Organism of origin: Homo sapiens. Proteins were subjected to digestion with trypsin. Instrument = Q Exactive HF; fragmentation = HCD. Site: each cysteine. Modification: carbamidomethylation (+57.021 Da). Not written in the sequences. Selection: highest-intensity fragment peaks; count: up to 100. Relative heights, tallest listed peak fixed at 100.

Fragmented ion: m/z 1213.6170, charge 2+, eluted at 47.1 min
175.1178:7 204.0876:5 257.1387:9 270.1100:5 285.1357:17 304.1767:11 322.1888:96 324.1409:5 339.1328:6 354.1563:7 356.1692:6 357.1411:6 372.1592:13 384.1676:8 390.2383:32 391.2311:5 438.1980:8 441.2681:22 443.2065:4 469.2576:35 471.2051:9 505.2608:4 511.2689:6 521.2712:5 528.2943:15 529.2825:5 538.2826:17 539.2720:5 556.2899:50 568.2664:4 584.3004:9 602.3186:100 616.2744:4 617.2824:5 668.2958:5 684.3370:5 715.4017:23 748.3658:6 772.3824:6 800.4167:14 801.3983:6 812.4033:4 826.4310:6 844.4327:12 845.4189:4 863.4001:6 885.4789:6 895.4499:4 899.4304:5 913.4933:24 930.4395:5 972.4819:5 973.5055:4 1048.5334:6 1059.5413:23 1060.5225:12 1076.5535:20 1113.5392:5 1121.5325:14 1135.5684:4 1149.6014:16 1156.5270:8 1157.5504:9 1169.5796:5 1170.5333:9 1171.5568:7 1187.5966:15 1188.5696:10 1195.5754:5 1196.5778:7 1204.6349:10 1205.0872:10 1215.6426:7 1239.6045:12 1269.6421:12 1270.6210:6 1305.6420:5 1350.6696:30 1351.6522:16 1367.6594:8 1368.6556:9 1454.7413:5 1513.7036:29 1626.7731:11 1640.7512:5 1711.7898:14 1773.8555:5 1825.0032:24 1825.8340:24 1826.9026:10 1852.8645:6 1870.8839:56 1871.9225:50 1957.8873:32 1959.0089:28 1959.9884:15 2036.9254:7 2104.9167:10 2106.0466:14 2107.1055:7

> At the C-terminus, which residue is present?
K = lysine.

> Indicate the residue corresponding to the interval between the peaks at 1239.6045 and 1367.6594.
gap=128.0549; residue=glutamine (Q); residue mass=128.0586

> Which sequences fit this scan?
LAHFSPFLYYQSQELPN[+0.9840]GSVK, probability 99%

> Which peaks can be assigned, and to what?
257.1387 (internal-HF-CO); 270.1100 (internal-PN[+0.9840]G); 285.1357 (internal-HF); 304.1767 (b3-H2O); 322.1888 (b3); 356.1692 (internal-AHF); 357.1411 (internal-PN[+0.9840]GS); 390.2383 (y4); 443.2065 (internal-AHFS); 469.2576 (b4); 505.2608 (y5); 521.2712 (y10-H2O^2); 528.2943 (a5); 538.2826 (b5-H2O); 556.2899 (b5); 584.3004 (y6-H2O); 602.3186 (y6); 684.3370 (b11^2); 715.4017 (y7); 748.3658 (y13-H2O^2); 800.4167 (b7); 826.4310 (y8-H2O); 844.4327 (y8); 913.4933 (b8); 972.4819 (y9); 1059.5413 (y10); 1076.5535 (b9); 1121.5325 (y19^2); 1169.5796 (y11-H2O); 1187.5966 (y11); 1205.0872 (precursor-NH3^2); 1239.6045 (b10); 1350.6696 (y12); 1367.6594 (b11); 1368.6556 (b11 isotope); 1513.7036 (y13); 1626.7731 (y14); 1711.7898 (b14); 1773.8555 (y15)